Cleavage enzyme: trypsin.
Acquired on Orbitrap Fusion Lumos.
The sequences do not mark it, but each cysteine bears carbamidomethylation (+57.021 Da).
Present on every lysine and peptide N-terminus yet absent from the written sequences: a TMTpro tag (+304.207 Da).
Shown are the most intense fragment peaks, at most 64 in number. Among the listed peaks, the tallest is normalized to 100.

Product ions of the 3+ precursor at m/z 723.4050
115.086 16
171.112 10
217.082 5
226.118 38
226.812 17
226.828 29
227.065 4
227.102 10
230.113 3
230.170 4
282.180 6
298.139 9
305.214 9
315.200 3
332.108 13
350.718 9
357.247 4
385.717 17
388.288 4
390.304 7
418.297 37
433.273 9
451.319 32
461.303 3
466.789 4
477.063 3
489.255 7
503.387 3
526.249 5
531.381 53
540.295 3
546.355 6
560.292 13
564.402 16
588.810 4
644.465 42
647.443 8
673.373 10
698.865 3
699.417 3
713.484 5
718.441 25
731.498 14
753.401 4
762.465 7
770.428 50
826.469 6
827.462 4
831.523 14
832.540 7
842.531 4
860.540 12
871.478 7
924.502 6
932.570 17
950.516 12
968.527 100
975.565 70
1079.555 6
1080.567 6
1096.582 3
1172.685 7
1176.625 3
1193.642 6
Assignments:
489.255: y3 +WQR
560.292: y4 +A
673.373: y5 +L
770.428: y6 +P
385.717: y6++
871.478: y7 +T
968.527: y8 +P
1096.582: y9 +Q
1193.642: y10 +P
418.297: b1 +L
531.381: b2 +I
644.465: b3 +L
731.498: b4 +S
860.540: b5 +E
975.565: b6 +D
753.401: y6-NH3
950.516: y8-H2O
1079.555: y9-NH3
588.810: y10-NH3++
713.484: b4-H2O
842.531: b5-H2O
390.304: a1
503.387: a2
832.540: a5
217.082: SE internal
226.118: PQ internal
282.180: PLA internal
332.108: SED internal
305.214: tag ion
1080.567: y9-NH3 isotope
Sequences that fit:
* LILSEDPQPTPLAWQR [0.99]
PTMs: only the fixed ones
Elemental formula: C93[13C]7H159N23[15N]2O28
Theoretical neutral mass: 2167.1962 Da
Precursor error: -1.4 ppm
Explained intensity: 65%
Bond coverage: 13 of 15
Measured neutral mass: 2167.193 Da
Order not shown by the fragments: W14-R16